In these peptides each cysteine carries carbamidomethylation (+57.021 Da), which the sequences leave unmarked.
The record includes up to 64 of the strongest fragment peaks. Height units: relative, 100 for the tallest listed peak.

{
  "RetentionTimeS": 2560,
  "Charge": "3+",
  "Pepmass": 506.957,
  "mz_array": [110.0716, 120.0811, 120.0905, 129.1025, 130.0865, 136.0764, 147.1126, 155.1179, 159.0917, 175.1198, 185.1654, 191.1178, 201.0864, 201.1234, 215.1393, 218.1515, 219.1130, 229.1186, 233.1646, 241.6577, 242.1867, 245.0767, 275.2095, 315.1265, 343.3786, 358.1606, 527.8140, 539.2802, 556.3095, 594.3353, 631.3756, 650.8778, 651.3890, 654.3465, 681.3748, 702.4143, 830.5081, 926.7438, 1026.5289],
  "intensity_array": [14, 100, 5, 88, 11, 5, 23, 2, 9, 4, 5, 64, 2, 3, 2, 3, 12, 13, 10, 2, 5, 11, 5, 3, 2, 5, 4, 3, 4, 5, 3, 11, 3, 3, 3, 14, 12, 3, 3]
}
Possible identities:
- AFLDELKAENIKK	very high, 99%
Modified residues: none
Chemical formula: C69H115N17O21
Protein match: Glutamate carboxypeptidase 2 (FOLH1, Q04609)
Location: 60-72
Organism: Homo sapiens
Precursor neutral mass: 1517.849 Da
Order not shown by the fragments: A1-F2, D4-L6, E9-I11
Annotation: [(120.0811, "Imm-F"), (129.1025, "y1-H2O+"), (191.1178, "a2+"), (147.1126, "y1+"), (702.4143, "y6+"), (229.1186, "internal LD"), (219.1130, "b2+"), (830.5081, "y7+"), (245.0767, "internal DE"), (650.8778, "y11++"), (130.0865, "y1-NH3+"), (594.3353, "y10++"), (275.2095, "y2+"), (242.1867, "internal LK"), (358.1606, "internal LDE"), (527.8140, "y9-H2O++"), (201.1234, "internal LD-CO"), (631.3756, "y5+"), (201.0864, "internal AE")]

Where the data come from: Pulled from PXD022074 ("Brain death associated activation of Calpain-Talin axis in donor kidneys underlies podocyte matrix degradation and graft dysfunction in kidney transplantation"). The sample was prepared from Homo sapiens. Proteolytic enzyme: trypsin. MS instrument: Q Exactive HF.